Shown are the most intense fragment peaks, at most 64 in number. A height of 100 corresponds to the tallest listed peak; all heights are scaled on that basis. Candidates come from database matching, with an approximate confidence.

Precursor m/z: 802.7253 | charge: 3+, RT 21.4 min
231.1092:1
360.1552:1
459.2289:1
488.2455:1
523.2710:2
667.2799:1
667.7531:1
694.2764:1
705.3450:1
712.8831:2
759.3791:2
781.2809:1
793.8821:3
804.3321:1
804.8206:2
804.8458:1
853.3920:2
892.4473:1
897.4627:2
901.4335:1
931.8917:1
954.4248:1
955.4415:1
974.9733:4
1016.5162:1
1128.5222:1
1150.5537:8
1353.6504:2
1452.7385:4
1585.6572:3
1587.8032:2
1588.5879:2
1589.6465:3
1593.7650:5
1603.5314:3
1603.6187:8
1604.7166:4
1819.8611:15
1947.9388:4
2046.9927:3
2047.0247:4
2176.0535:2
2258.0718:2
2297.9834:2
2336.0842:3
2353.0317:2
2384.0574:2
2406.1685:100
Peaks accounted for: y5 523.2710 | y9 853.3920 | y10 954.4248 | y12 1150.5537 | y16 1593.7650 | y18 1819.8611 | y19 1947.9388 | y20 2047.0247 | y21 2176.0535 | b3 360.1552 | b4 459.2289 | b10 1128.5222 | b12 1353.6504 | b13 1452.7385 | y18-H2O^2 901.4335 | y22-NH3 2258.0718 | precursor 2406.1685
Proposed peptide: MVEVKPEGEEKPVTGGDTPHGGR [very strong]
Mods: none
Chemical formula: C101H164N30O36S
Calculated mass: 2405.1645 Da
Precursor mass error: -4.3 ppm
Bonds covered: 11 of 22
Measured neutral mass: 2405.154 Da
Order not shown by the fragments: M1-V2, P6-E7, G8-E10, G15-T18, P19-R23

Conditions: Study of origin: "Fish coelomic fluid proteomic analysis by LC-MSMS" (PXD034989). Whole fluids stacked on NuPAGE gel and in-gel trypsin digested; HPLC fractions digested in solution. nanoLC on Aurora C18 column with 120 min (fluids) or 40 min (fractions) gradient, timsTOF Pro PASEF DDA. The enzyme used for digestion was trypsin. Note that the instrument was timsTOF Pro.